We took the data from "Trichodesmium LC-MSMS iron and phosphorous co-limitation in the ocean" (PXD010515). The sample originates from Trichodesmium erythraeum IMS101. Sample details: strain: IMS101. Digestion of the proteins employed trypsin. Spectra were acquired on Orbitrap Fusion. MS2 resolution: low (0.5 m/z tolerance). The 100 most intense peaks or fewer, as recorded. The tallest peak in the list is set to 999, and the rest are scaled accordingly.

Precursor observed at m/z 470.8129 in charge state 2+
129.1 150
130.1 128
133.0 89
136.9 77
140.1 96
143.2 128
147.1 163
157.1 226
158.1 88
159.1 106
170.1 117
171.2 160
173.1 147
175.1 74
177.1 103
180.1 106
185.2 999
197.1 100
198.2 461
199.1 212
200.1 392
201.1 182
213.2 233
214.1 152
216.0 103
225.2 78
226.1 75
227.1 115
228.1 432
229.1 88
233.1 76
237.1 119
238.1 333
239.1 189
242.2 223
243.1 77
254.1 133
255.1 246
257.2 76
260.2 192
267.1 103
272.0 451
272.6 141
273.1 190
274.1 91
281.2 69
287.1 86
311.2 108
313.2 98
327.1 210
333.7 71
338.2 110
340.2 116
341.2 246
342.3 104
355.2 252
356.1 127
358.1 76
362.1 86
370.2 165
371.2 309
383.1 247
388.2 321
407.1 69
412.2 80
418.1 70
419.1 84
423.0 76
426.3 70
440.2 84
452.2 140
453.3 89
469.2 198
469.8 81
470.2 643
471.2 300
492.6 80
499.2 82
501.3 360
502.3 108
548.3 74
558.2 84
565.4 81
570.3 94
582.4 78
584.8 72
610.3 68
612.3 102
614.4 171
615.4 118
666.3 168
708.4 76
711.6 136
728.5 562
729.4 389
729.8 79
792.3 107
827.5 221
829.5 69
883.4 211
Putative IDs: {"LVNILQLK": "99%"}
Formula: C44H81N11O11; Calculated mass: 939.6117 Da; Precursor mass error: -0.5 ppm; Matched intensity: 27%; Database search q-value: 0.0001; Source protein: Purine nucleoside phosphorylase (Tery_3353, Q10Z69); Location: 229-236; Precursor neutral mass: 939.611 Da
Fragment matches:
mz,ion
147.1,y1 +K
260.2,y2 +L
388.2,y3 +Q
501.3,y4 +L
614.4,y5 +I
728.5,y6 +N
827.5,y7 +V
213.2,b2 +LV
327.1,b3 +N
440.2,b4 +I
129.1,y1-H2O
242.2,y2-H2O
370.2,y3-H2O
371.2,y3-NH3
185.2,a2
412.2,a4
502.3,y4 iso1